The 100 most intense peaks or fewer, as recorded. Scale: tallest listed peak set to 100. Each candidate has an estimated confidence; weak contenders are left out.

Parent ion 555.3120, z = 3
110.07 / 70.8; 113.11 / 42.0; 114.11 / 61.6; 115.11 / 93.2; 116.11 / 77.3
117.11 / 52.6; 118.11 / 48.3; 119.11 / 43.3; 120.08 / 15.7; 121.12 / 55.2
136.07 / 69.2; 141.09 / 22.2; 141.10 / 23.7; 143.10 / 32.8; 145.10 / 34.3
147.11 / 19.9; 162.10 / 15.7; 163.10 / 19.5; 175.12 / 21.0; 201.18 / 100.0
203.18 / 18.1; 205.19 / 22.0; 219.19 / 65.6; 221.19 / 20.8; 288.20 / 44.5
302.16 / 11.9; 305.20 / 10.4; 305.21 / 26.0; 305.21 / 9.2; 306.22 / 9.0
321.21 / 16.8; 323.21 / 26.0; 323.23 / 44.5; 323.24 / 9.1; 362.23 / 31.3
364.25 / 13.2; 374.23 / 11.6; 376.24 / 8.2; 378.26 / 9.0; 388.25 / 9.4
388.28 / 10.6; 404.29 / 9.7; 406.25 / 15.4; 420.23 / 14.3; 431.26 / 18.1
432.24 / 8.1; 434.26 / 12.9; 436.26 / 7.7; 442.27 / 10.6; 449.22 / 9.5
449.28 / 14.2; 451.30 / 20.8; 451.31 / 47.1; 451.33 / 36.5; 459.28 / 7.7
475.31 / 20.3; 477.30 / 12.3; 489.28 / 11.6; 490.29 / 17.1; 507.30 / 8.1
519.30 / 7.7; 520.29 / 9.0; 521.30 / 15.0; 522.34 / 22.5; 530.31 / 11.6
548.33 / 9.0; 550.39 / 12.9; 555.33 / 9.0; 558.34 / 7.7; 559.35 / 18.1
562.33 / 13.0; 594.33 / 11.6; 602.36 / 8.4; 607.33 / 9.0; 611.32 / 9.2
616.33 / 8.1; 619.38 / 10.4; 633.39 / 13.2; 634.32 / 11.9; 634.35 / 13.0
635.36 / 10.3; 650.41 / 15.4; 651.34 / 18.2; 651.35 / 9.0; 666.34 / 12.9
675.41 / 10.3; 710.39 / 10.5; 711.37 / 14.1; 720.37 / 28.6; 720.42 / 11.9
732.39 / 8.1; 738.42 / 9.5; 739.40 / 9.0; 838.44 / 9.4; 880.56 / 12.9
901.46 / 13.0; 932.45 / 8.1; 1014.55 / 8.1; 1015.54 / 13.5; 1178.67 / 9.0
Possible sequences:
- [+304.2054]-TTSGSYLQAK[+304.2054], confident
Molecular formula: C59[13C]14H122N18[15N]2O23; Error: -15.6 ppm; Backbone bonds with an ion: 8 of 9; Species: Arachis hypogaea
Fragment annotation: 113.11 reporter ion; 114.11 reporter ion; 115.11 reporter ion; 116.11 reporter ion; 117.11 reporter ion; 118.11 reporter ion; 119.11 reporter ion; 121.12 reporter ion; 136.07 imm(Y); 305.21 cleaved tag; 378.26 a(1); 406.25 b(1); 420.23 y(9)+++; 451.31 y(1); 489.28 b(2)-H2O; 507.30 b(2); 522.34 y(2); 594.33 b(3); 633.39 y(3)-NH3; 650.41 y(3); 651.35 b(4); 720.37 b(5)-H2O; 901.46 b(6); 1014.55 b(7)

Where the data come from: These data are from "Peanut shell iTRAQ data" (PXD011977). Origin (species): Arachis hypogaea. Sample conditions: run type: fraction series; material: shell; extract: high-pH reversed-phase peptide fraction; itraq channels: mixed treatment conditions. The protease used was trypsin. The data come from TripleTOF 5600.